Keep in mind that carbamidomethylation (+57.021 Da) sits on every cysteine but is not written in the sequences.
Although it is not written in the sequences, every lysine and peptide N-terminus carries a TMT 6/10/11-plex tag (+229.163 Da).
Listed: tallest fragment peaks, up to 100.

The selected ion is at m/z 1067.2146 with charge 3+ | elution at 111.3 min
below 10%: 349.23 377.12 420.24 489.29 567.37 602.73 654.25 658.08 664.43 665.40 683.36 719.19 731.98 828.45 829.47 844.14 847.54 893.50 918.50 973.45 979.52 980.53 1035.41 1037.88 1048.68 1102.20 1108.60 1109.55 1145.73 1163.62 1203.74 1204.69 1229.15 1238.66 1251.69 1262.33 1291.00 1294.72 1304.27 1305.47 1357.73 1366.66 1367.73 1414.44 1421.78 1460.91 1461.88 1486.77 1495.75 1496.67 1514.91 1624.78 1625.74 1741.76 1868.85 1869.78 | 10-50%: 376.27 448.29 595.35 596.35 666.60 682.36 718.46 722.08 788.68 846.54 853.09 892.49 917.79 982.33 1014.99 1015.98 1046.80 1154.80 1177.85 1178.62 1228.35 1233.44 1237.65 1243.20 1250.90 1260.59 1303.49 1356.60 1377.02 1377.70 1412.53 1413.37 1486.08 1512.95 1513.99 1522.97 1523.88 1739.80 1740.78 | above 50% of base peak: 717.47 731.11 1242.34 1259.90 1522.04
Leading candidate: FAFSPLSEEEEEDEQKEPMLK, very strong
Modifications: only the fixed ones
Elemental formula: C134[13C]12H226N27[15N]3O47S
Calculated monoisotopic mass: 3198.6251 Da
Precursor error: -1.0 ppm
Cleavages seen: 17 of 20
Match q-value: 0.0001
Protein: Transmembrane protein 87A (TMEM87A, Q8NBN3)
Residues the ladder does not order: F1-A2, P5-L6, P18-M19
Peaks accounted for:
- b17(2+), 1242.34
- y8(2+), 731.11
- y4, 717.47
- y17(2+), 1259.90
- b16(2+), 1177.85
- y19(2+), 1377.02
- y18(2+), 1303.49
- y20(2+) or b20(2+), 1412.53
- b4, 682.36
- y4 M+1, 718.46
- y15(2+), 1154.80
- y13(2+), 1046.80
- b3, 595.35
- b19(2+), 1356.60
- y5, 846.54
- b13, 1739.80
- y9(2+), 788.68
- y10(2+), 853.09
- y1, 376.27
- y11(2+), 917.79
- b2, 448.29
- y7(2+), 666.60
- b13 M+1, 1740.78
- y12(2+), 982.33
- b6, 892.49
- b9, 1237.65
- b3 M+1, 596.35
- y19-H2O(2+), 1367.73
- b10, 1366.66
- b8, 1108.60
- y5-H2O, 828.45
- y2, 489.29
- y6, 1203.74
- b11, 1495.75
- b9 M+1, 1238.66
- b12, 1624.78
- y6 M+1, 1204.69
- b6 M+1, 893.50
- a3, 567.37
- y8, 1460.91
- y14-H2O(2+), 1102.20
- b4 M+1, 683.36
- y8 M+1, 1461.88
- y5 M+1, 847.54
- a2, 420.24
- b4-H2O, 664.43
- b7, 979.52
- a1, 349.23
- b8 M+1, 1109.55
- b14, 1868.85
- b12 M+1, 1625.74

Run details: This sample is of Homo sapiens origin. Conditions of this sample: fraction: 5. Proteins were proteolysed with trypsin. MS/MS on Orbitrap Fusion Lumos, fragmentation by CID. The fragment scans are low resolution (about ±0.5 m/z).